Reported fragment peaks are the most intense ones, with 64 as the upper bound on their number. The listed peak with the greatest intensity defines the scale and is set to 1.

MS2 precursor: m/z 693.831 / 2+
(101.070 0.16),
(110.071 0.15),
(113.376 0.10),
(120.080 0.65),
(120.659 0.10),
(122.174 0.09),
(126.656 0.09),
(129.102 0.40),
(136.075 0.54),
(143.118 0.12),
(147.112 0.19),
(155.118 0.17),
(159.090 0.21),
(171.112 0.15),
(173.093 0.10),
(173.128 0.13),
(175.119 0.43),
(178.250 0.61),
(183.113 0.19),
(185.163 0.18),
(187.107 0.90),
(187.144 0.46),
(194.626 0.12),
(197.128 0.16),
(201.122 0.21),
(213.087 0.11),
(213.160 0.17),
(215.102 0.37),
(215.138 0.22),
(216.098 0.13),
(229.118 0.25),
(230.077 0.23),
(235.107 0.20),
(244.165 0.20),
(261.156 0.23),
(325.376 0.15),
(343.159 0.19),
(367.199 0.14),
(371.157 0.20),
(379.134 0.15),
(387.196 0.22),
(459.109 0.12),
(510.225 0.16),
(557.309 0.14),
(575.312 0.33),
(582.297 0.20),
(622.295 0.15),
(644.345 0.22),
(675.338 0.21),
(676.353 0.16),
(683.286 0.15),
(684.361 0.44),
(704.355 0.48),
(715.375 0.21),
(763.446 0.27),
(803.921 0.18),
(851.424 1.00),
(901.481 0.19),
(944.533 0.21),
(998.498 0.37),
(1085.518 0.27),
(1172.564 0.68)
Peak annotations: 175.119 = y1 +R; 575.312 = y5; 704.355 = y6 +E; 851.424 = y7 +F; 998.498 = y8 +F; 1085.518 = y9 +S; 1172.564 = y10 +S; 215.102 = b2 +DV; 557.309 = y5-H2O; 371.157 = b4-H2O; 187.107 = a2; 120.080 = F immonium
Proposed sequence: DVSSFFESAIER
Reliability: near certain, 99%
Mods: none
Molecular formula: C61H91N15O22
Calculated monoisotopic mass: 1385.6463 Da
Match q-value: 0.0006
Observed mass: 1385.647 Da

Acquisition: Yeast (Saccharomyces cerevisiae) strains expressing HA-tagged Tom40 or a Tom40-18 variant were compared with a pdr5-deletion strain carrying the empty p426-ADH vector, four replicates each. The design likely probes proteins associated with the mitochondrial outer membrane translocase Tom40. Sample conditions: organism: Saccharomyces cerevisiae. Protein cleavage by trypsin. Spectra were acquired by HCD fragmentation.